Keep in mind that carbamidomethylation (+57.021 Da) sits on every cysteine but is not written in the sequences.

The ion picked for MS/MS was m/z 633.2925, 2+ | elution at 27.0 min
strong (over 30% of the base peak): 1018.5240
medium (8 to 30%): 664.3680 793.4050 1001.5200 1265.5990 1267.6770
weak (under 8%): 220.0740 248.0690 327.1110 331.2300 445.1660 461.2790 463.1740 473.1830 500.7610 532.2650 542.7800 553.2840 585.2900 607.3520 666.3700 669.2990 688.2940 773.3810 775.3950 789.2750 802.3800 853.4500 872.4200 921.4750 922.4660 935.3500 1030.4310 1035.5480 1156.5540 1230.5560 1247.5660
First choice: CSPQEGFELAK (high)
Modified residues: only the fixed ones
Calculated mass: 1264.5758 Da
Matched intensity: 68%
Cleavages seen: 7 of 10
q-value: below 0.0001
Taxon: Flavobacterium johnsoniae
Neutral mass: 1264.570 Da
Order taken from the database: F7-E8, L9-K11
Explained peaks: {"a2": 220.0740, "b2": 248.0690, "b3-H2O": 327.1110, "y3": 331.2300, "b4": 473.1830, "y9-H2O^2": 500.7610, "y10^2": 553.2840, "y5": 607.3520, "y6": 664.3680, "int. PQEGFE": 688.2940, "y7-H2O": 775.3950, "b7-NH3": 789.2750, "y7": 793.4050, "y8": 921.4750, "b8": 935.3500, "y9": 1018.5240, "b9-H2O": 1030.4310}

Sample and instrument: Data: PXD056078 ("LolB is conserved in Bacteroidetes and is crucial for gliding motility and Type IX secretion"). Organism(s): Flavobacterium johnsoniae. Enzymatic digestion was performed using trypsin. Run on timsTOF Pro.